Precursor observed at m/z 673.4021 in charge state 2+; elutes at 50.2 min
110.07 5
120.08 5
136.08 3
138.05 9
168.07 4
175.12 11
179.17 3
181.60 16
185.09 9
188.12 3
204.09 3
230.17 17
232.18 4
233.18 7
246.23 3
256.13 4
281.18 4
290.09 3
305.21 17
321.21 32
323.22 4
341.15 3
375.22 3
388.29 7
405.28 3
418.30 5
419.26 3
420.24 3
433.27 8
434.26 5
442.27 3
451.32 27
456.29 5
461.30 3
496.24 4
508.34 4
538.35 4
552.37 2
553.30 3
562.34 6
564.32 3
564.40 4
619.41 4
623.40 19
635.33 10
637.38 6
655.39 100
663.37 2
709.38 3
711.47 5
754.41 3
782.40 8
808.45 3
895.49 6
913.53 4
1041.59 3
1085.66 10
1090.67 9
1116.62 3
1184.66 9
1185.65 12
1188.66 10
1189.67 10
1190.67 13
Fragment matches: no assignments
Top candidate: unassigned
Precursor neutral mass: 1344.790 Da

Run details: Species: Mus musculus. A TMTpro 16-plex reference sample built from liver proteomes of eight genetically divergent mouse strains serves as a standard to measure reporter-ion interference, using peptides carrying strain-specific missense variants. The same mixed standard was injected in triplicate with three acquisition methods (high-resolution MS2, SPS-MS3, real-time-search MS3), each with and without FAIMS ion mobility. Recorded for this sample: material: liver; mixed channels: liver from 8 mouse strains (129S1/SvImJ, A/J, C57BL/6J, CAST/EiJ, NOD/ShiLtJ, NZO/HlLtJ, PWK/PhJ, WSB/EiJ). Digestion protease: trypsin. Instrument = Orbitrap Eclipse; fragmentation = HCD.